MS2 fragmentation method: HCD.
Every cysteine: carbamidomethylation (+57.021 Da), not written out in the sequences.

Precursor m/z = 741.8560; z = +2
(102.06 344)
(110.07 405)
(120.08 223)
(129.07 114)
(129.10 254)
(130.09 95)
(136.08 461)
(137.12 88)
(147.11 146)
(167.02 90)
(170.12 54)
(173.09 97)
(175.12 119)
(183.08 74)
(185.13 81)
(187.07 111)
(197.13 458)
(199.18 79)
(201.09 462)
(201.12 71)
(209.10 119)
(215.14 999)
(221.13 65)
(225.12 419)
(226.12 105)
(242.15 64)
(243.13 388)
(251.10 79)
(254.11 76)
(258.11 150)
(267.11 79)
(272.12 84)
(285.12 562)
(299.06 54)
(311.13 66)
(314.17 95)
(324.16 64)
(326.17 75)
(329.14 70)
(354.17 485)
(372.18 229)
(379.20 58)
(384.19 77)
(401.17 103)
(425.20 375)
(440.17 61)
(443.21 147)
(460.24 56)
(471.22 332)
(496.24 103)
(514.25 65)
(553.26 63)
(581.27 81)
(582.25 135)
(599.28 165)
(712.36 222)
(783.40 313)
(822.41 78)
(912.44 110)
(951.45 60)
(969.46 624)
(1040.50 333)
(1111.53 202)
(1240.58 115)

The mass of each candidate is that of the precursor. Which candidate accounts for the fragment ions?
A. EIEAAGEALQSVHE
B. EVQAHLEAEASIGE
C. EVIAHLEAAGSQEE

Answer: A
Looking at matched b and y ions, we get 15 for A, 0 for B and 0 for C.

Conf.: 99%
Fragment matches:
- y2, 285.12
- y3, 384.19
- y4, 471.22
- y5, 599.28
- y6, 712.36
- y7, 783.40
- y8, 912.44
- y9, 969.46
- y10, 1040.50
- y11, 1111.53
- y12, 1240.58
- b2, 243.13
- b3, 372.18
- b4, 443.21
- b5, 514.25
- y2-H2O, 267.11
- y5-H2O, 581.27
- y5-NH3, 582.25
- y9-H2O, 951.45
- b2-H2O, 225.12
- b3-H2O, 354.17
- b4-H2O, 425.20
- b5-H2O, 496.24
- b6-H2O, 553.26
- a1, 102.06
- a2, 215.14
- internal AG, 129.07
- internal EA-CO, 173.09
- internal EA-H2O, 183.08
- internal AL, 185.13
- internal GE, 187.07
- internal EA, 201.09
- internal LQ, 242.15
- internal EAA-H2O, 254.11
- internal AGE, 258.11
- internal EAA, 272.12
- internal IEA, 314.17
- internal SVH, 324.16
- internal EAAG, 329.14
- Imm-H, 110.07